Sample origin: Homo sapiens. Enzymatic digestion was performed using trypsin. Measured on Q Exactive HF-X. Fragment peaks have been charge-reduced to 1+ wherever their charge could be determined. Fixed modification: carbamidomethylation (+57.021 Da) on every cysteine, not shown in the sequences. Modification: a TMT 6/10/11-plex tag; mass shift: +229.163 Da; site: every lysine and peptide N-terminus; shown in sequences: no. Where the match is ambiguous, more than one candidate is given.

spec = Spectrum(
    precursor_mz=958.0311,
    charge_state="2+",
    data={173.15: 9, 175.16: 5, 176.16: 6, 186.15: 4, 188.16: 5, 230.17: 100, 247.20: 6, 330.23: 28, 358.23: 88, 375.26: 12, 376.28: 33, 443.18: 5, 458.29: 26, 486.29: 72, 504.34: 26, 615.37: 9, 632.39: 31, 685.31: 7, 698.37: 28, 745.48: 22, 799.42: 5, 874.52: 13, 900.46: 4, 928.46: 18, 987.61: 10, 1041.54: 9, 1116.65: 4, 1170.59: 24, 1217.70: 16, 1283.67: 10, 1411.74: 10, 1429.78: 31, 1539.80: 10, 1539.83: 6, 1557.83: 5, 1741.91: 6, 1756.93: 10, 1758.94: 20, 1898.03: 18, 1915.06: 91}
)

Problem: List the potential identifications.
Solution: QQPDTELEIQQK
Confidence: near certain

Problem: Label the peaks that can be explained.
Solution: 230.17 = tag ion, 330.23 = a1, 358.23 = b1, 376.28 = y1, 443.18 = internal-PDTE, 458.29 = a2, 486.29 = b2, 504.34 = y2, 615.37 = y3-17, 632.39 = y3, 685.31 = internal-PDTELE, 698.37 = b4, 745.48 = y4, 799.42 = b5, 874.52 = y5, 900.46 = a6, 928.46 = b6, 987.61 = y6, 1041.54 = b7, 1116.65 = y7, 1170.59 = b8, 1217.70 = y8, 1283.67 = b9, 1411.74 = b10, 1429.78 = y10, 1539.83 = y11-18, 1557.83 = y11, 1915.06 = parent

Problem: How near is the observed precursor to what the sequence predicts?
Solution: The error is +0.7 ppm relative to the theoretical m/z of 958.0305.

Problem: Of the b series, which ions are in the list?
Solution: b1, b2, b4, b5, b6, b7, b8, b9 and b10.

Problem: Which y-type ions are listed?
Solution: y1, y2, y3, y4, y5, y6, y7, y8, y10 and y11.

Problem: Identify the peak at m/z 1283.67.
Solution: You are looking at b9 at m/z 1283.67, which corresponds to the first 9 residues (QQPDTELEI), charge 1+.